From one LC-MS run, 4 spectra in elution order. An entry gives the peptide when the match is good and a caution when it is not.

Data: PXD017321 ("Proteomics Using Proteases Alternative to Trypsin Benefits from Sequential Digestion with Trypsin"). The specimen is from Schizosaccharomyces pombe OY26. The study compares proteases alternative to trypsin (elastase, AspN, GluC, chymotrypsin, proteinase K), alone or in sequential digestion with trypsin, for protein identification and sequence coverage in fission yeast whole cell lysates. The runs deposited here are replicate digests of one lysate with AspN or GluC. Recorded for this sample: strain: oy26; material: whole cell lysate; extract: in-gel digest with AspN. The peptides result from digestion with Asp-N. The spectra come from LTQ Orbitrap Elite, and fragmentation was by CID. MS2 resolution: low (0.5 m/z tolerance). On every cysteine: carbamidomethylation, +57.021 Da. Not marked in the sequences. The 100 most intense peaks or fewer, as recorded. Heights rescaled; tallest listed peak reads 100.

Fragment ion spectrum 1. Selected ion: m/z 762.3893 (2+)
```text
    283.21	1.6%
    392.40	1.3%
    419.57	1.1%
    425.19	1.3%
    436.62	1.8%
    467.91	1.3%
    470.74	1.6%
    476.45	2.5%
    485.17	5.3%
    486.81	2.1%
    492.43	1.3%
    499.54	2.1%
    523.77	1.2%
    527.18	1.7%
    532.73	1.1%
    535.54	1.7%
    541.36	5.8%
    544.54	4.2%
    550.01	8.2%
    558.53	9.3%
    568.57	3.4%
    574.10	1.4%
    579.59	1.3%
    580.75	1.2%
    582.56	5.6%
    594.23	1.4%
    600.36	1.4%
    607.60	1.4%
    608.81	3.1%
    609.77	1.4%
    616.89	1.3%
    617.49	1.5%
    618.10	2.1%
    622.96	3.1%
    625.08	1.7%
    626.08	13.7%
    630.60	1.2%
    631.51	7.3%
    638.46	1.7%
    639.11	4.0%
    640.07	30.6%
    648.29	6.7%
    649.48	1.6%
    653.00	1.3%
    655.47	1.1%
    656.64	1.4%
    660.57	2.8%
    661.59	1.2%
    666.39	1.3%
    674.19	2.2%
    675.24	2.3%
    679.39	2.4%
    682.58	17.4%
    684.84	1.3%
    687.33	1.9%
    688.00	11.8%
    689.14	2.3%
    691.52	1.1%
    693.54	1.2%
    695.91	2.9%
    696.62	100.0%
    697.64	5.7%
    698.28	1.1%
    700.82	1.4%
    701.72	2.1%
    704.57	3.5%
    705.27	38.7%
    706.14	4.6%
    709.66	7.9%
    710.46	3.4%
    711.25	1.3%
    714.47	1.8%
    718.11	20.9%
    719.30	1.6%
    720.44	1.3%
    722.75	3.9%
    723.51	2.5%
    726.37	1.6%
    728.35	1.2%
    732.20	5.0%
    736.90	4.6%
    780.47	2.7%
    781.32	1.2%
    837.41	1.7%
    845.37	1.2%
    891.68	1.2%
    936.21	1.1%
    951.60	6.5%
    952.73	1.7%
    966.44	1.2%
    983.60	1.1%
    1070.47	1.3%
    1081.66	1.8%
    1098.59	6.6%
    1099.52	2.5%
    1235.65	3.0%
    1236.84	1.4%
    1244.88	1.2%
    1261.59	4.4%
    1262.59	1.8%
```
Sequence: DRLRNAAGNFYIN
Probability correct: 0.98
Other possibilities: none
Modifications: none | Precursor mass error: -0.0 ppm | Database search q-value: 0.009
Fragment ions:
* 541.36 = b4
* 558.53 = b10++
* 640.07 = b11++
* 696.62 = b12++
* 705.27 = y12++
* 951.60 = b9-NH3
* 952.73 = b9-NH3 isotope
* 1098.59 = b10-NH3
* 1099.52 = b10-NH3 isotope
* 1235.65 = y11-NH3
* 1236.84 = y11-NH3 isotope
* 1261.59 = b11-NH3
* 1262.59 = b11-NH3 isotope

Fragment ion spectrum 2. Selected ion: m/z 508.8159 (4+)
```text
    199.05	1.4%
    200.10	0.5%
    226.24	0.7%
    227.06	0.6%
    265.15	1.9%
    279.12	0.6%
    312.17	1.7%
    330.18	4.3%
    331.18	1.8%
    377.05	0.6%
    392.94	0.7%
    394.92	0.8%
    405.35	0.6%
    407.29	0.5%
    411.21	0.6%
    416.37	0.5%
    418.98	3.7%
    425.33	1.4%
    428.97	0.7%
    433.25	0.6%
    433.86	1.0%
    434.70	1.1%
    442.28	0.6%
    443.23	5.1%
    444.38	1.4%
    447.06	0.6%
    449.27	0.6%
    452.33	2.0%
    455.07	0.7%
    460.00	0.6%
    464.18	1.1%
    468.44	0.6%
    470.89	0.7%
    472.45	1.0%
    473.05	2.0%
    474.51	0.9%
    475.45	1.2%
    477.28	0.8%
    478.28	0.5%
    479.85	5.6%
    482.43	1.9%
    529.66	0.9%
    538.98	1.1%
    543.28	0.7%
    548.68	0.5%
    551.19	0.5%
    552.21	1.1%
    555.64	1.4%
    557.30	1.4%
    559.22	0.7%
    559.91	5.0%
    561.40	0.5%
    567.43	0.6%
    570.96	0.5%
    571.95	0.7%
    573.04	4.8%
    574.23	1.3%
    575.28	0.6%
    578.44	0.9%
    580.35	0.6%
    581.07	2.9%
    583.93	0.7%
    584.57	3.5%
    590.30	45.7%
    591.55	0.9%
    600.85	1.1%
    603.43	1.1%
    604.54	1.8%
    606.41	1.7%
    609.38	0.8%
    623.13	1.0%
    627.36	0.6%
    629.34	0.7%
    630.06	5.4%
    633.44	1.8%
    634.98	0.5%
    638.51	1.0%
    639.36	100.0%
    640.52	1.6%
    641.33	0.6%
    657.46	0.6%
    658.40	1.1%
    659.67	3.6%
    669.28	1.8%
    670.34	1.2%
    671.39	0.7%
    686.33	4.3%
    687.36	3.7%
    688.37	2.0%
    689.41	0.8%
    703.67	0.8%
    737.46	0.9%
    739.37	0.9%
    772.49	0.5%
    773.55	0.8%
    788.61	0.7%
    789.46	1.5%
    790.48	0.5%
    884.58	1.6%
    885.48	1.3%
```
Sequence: DLYLRKKLKRGIPSVFV
Probability correct: 0.90
Other possibilities: none
Modifications: none | Precursor mass error: -0.6 ppm | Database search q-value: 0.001
Fragment ions:
* 590.30 = b15+++
* 639.36 = b16+++

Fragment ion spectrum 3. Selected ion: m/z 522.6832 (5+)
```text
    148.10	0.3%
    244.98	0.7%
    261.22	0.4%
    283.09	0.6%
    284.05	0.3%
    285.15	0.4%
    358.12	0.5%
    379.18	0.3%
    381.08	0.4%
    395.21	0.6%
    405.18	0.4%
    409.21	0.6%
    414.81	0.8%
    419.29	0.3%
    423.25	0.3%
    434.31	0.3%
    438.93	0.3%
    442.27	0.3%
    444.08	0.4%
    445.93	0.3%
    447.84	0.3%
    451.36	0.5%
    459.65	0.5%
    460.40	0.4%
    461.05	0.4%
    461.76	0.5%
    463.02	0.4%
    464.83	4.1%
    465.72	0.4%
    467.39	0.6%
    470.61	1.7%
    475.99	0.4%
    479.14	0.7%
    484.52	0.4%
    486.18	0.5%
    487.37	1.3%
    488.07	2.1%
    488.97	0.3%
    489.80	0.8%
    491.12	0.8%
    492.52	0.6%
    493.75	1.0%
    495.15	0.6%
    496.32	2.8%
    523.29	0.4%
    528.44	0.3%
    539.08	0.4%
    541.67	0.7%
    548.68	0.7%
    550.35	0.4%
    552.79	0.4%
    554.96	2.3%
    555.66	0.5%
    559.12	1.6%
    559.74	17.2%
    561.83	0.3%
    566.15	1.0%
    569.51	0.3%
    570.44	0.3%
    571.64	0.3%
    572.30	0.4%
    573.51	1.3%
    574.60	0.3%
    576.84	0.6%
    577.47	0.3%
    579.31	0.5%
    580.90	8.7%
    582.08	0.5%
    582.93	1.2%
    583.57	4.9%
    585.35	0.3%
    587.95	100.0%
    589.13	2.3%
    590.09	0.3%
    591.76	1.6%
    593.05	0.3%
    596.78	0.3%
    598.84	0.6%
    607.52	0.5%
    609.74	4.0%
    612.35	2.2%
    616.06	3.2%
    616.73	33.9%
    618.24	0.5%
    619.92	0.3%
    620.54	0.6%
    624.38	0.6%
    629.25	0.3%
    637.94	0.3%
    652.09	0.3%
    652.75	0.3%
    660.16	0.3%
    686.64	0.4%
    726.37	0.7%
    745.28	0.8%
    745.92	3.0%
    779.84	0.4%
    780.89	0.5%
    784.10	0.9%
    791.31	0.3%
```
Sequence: unidentified

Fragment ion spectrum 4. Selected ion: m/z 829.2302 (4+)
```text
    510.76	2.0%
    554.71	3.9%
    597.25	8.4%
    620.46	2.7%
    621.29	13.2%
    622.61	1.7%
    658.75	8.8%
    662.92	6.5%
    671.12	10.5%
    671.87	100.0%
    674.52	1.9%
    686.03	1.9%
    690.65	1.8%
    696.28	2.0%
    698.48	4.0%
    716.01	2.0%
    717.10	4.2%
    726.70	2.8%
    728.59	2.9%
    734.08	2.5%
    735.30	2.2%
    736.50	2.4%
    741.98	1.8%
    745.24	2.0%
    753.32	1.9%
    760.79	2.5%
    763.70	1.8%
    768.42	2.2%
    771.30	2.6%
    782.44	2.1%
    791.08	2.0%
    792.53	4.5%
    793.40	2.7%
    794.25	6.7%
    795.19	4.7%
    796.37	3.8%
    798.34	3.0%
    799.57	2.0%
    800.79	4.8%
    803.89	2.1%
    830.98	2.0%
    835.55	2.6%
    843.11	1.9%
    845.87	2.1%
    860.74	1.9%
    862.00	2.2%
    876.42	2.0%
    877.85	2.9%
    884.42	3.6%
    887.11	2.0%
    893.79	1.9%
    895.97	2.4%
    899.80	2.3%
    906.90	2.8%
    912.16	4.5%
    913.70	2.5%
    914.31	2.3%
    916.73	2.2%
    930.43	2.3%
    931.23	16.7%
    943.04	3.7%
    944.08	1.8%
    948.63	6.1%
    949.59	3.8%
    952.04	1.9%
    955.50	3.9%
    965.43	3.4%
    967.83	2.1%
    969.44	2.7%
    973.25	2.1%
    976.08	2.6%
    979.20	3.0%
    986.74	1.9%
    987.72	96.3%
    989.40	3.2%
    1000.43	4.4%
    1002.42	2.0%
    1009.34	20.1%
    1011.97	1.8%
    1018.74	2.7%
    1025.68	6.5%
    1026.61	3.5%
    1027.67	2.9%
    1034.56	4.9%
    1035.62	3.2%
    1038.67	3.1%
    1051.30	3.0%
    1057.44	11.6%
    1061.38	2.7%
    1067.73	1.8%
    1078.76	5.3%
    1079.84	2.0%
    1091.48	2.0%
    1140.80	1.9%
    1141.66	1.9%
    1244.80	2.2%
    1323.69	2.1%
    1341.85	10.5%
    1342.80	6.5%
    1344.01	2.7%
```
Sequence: DLVVKEVELPKISPLQALPPLPLEKLYGSQ
Probability correct: 0.80
Other possibilities: none
Fragment ions:
* 597.25 = b16+++
* 658.75 = b18+++
* 671.87 = y12++
* 1025.68 = b9
* 1026.61 = b9 isotope
* 1034.56 = y9
* 1244.80 = y11
* 1341.85 = y12
* 1342.80 = y12 isotope